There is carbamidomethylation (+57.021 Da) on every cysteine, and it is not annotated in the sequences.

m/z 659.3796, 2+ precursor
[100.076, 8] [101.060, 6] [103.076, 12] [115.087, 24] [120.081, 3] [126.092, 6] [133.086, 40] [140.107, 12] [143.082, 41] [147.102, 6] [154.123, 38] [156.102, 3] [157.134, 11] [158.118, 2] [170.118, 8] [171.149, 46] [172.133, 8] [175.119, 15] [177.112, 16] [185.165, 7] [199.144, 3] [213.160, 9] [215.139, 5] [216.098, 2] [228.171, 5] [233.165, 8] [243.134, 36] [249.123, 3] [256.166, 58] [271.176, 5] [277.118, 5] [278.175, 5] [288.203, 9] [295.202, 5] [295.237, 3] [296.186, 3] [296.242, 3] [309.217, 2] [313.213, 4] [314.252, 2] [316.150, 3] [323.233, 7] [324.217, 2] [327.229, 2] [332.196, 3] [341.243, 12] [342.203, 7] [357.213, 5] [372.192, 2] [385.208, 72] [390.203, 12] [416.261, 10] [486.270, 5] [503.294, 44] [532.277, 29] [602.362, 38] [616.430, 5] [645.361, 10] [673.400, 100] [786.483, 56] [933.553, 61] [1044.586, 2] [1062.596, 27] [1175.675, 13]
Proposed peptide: (+43.01)-VLEFIAVSQLR 90%
Molecular formula: C60H100N16O17; Bonds covered: 10 of 10; Species: Mus musculus; Observed mass: 1316.745 Da; Residues whose order the peaks leave open: none
Fragment annotation:
- a1, 115.087
- F immonium, 120.081
- b1, 143.082
- y1, 175.119
- LE-CO internal, 215.139
- SQ internal, 216.098
- a2, 228.171
- LE internal, 243.134
- EF-CO internal, 249.123
- b2, 256.166
- y2-NH3, 271.176
- EF internal, 277.118
- y2, 288.203
- FIA internal, 332.196
- a3, 357.213
- LEF-H2O internal, 372.192
- b3, 385.208
- LEF internal, 390.203
- y3, 416.261
- y4-NH3, 486.270
- y4, 503.294
- b4, 532.277
- y5, 602.362
- b5, 645.361
- y6, 673.400
- y7, 786.483
- y8, 933.553
- y9-H2O, 1044.586
- y9, 1062.596
- y10, 1175.675

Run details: The sample material stems from Mus musculus. The sample: strain: NIH3T3; material: cell lysate; extract: biotinylated 20(S)-hydroxycholesterol probe pulldown. Protease: trypsin. Fragmentation was carried out by HCD.